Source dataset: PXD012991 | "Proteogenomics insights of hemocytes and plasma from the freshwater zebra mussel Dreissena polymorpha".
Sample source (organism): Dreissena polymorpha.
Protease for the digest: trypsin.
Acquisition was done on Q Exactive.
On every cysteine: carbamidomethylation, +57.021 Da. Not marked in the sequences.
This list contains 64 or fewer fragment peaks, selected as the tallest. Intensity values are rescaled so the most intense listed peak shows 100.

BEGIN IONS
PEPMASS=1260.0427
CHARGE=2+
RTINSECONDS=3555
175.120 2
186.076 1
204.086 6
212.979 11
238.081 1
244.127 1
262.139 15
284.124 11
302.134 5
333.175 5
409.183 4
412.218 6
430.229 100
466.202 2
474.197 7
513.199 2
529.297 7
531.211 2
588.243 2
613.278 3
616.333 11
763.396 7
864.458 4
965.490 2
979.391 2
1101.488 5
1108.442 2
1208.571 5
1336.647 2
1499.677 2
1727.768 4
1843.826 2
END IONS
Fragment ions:
262.139: y2
333.175: y3
430.229: y4
529.297: y5
616.333: y6
763.396: y7
864.458: y8
965.490: y9
1208.571: y11
1336.647: y12
1499.677: y13
1727.768: y16
244.127: y2-H2O
412.218: y4-H2O
409.183: b6-CH4SO
466.202: b7-CH4SO
284.124: int(PAD)
474.197: int(PGGFD)
Best candidate: GM[+15.9949]GGPGGFDGGNYQDQTTFSVPADK (0.99)
Modifications: oxidation on M2
Formula: C107H155N29O40S
Theoretical neutral mass: 2518.0707 Da
Precursor error: +0.1 ppm
Bonds covered: 12 of 24
From protein: K Homology domain-containing protein (DPMN_150610, A0A9D4FE32)
Taxon: Dreissena polymorpha
Measured neutral mass: 2518.071 Da
Order not fixed by the main ion series: G1-D9, G10-N12, D15-Q16, D24-K25